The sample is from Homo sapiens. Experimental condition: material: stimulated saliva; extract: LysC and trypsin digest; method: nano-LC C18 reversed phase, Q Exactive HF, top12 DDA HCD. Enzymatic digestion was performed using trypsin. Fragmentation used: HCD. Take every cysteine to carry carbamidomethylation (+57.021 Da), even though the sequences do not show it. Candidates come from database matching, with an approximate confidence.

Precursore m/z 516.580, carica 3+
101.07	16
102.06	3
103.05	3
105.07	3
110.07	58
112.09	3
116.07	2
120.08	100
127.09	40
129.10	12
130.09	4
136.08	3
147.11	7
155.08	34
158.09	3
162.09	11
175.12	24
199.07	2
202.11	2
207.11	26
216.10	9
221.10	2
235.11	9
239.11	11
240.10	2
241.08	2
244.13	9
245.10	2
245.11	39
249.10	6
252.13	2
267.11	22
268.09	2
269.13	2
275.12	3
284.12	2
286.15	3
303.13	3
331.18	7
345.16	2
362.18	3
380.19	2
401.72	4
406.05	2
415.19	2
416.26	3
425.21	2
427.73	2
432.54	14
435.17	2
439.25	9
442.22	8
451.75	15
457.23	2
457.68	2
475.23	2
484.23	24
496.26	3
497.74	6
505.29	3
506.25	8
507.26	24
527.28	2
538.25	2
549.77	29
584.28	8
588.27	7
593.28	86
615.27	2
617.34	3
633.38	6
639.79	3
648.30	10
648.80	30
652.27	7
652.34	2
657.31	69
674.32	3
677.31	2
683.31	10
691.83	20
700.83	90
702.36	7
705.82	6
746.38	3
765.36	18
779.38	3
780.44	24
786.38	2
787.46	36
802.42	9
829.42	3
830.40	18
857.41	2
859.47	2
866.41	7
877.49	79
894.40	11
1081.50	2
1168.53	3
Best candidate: FSQSSQSSQRYSR (99%)
PTMs: none | Formula: C63H98N22O24 | Cleavages seen: 8 of 12 | Taxon: Homo sapiens | Measured neutral mass: 1546.718 Da | Order not fixed by the main ion series: S7-R10, Y11-S12
Matched peaks: 120.08 is imm(F), 700.83 is y12 2+, 593.28 is y10 2+, 657.31 is y11 2+, 648.80 is y11-NH3 2+, 549.77 is y9 2+, 207.11 is a2, 175.12 is y1, 691.83 is y12-H2O 2+, 101.07 is imm(Q), 648.30 is y11-H2O 2+, 216.10 is int. SQ, 235.11 is b2, 506.25 is y8 2+, 584.28 is y10-H2O 2+, 442.22 is y7 2+, 866.41 is y7-NH3, 497.74 is y8-NH3 2+, 779.38 is y6-NH3, 1168.53 is y10-NH3, 112.09 is imm(R-NH3), 158.09 is y1-NH3, 303.13 is int. SQS, 136.08 is imm(Y), 1081.50 is y9-NH3, 345.16 is b3-H2O, 425.21 is y3